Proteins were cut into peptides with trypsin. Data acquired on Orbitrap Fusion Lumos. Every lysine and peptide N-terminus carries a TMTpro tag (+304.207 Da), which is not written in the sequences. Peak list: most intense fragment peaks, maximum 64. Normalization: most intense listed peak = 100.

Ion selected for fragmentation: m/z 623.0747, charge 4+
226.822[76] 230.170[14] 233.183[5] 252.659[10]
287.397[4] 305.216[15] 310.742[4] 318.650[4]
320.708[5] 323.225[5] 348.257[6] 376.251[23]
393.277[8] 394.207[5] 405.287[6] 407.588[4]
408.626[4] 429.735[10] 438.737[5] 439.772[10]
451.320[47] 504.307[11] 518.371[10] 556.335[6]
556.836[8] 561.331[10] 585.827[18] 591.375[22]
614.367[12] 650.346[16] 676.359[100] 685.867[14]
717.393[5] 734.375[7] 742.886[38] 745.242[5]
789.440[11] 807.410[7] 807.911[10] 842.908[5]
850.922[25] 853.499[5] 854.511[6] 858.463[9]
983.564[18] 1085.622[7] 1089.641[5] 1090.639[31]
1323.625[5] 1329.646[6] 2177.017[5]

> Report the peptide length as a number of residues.
17 residues in total.

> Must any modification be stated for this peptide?
None to report.

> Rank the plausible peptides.
1. AQGDISENAEYEAAKER | 99%

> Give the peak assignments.
- b4, 676.359
- y10²⁺, 742.886
- y12²⁺, 850.922
- b1, 376.251
- y7²⁺, 585.827
- y8²⁺, 650.346
- cleaved tag, 305.216
- y9²⁺, 685.867
- b2, 504.307
- b5, 789.440
- b3, 561.331
- y11²⁺ M+1, 807.911
- y5²⁺, 439.772
- b6-H2O, 858.463
- y11²⁺, 807.410
- y10-NH3²⁺, 734.375
- a1, 348.257

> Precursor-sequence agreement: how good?
The m/z calculates to 623.0745, so the error is +0.2 ppm.

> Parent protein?
Transcription elongation factor GreA (greA, Q6ML22), residues 43 to 59.

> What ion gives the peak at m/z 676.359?
What appears at m/z 676.359 is b4, namely the first 4 residues (AQGD), charge 1+.